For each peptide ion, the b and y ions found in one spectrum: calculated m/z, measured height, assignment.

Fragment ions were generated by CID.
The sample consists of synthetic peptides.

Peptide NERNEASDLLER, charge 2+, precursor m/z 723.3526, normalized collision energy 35
916.375=100% "b8"|530.330=96% "y4"|601.810=55% "y10++"|803.426=33% "y7"|1271.586=24% "b11"|643.279=18% "b5"|714.317=18% "b6"|1046.511=18% "y9"|
1029.460=15% "b9"|1142.544=12% "b10"|645.357=9% "y5"|666.331=9% "y11++"|400.194=8% "b3"|732.389=7% "y6"|932.468=7% "y8"|417.246=5% "y3"|
514.237=4% "b4"|515.233=4% "b9++"|801.349=4% "b7"|458.691=3% "b8++"|304.162=2% "y2"|523.759=2% "y9++"|571.775=2% "b10++"|244.093=1% "b2"

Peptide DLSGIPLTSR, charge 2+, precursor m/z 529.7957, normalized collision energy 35
573.336=100% "y5"|486.256=55% "b5"|830.473=12% "y8"|743.441=11% "y7"|472.282=8% "y9++"|415.740=7% "y8++"|229.118=5% "b2"|316.150=5% "b3"|
373.172=5% "b4"|686.420=5% "y6"|175.119=3% "y1"|363.199=2% "y3"|476.283=2% "y4"|583.309=2% "b6"|696.393=2% "b7"|262.151=1% "y2"|
797.440=1% "b8"

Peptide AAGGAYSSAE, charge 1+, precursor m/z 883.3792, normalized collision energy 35
736.326=100% "b9"|741.305=48% "y8"|491.225=45% "b6"|665.289=43% "b8"|556.225=35% "y5"|578.257=29% "b7"|684.284=9% "y7"|812.342=9% "y9"|
328.162=6% "b5"|627.262=6% "y6"|393.162=4% "y4"|306.130=2% "y3"

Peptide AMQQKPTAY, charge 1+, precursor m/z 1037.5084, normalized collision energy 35
856.435=100% "b8"|459.202=37% "b4"|587.297=28% "b5"|579.314=20% "y5"|785.397=12% "b7"|331.143=9% "b3"|451.219=6% "y4"|684.350=6% "b6"|
707.372=5% "y6"|835.431=3% "y7"|966.471=2% "y8"

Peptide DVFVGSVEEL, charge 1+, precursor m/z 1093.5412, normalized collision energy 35
962.447=100% "b9"|833.404=41% "b8"|879.446=32% "y8"|732.377=22% "y7"|704.361=21% "b7"|633.309=13% "y6"|605.293=11% "b6"|518.261=5% "b5"|
362.171=3% "b3"|461.239=3% "b4"|576.288=2% "y5"|978.514=2% "y9"

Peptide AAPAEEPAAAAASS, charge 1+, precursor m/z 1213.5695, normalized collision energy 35
1071.495=100% "y12"|1021.495=95% "b12"|879.421=60% "b10"|1108.527=58% "b13"|950.458=54% "b11"|645.320=36% "y8"|808.384=36% "b9"|737.346=16% "b8"|
774.363=8% "y9"|1142.532=4% "y13"|903.405=2% "y10"